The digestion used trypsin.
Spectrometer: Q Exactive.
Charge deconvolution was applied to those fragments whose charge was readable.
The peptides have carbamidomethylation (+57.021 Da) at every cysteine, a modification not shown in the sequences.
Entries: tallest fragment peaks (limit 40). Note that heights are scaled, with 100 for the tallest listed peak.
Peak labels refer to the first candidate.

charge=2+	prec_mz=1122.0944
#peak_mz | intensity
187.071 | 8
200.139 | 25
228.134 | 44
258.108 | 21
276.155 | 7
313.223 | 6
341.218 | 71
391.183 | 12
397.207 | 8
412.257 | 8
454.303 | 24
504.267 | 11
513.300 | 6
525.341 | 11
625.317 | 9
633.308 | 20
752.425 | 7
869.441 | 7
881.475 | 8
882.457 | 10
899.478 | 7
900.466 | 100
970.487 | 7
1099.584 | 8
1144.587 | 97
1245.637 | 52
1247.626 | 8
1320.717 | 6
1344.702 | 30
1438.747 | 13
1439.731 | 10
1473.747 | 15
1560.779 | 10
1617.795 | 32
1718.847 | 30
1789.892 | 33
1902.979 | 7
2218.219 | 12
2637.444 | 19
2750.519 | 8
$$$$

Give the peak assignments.
a2 (200.139) | b2 (228.134) | y2 (276.155) | a3 (313.223) | b3 (341.218) | y3 (391.183) | int PGIE (397.207) | b4 (454.303) | y4 (504.267) | b5 (525.341) | int PGIEID (625.317) | y5 (633.308) | b8-H2O (752.425) | b9-H2O (881.475) | b9-NH3 (882.457) | b9 (899.478) | y8 (900.466) | y10 (1144.587) | y11 (1245.637) | y12 (1344.702) | y13 (1473.747) | y14 (1560.779) | y15 (1617.795) | y16 (1718.847) | y17 (1789.892) | y18 (1902.979)

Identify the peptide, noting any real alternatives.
{"NILIATGSEVTPFPGIEIDEK": "99%"}

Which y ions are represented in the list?
y2, y3, y4, y5, y8, y10, y11, y12, y13, y14, y15, y16, y17 and y18.

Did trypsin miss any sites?
Zero missed sites.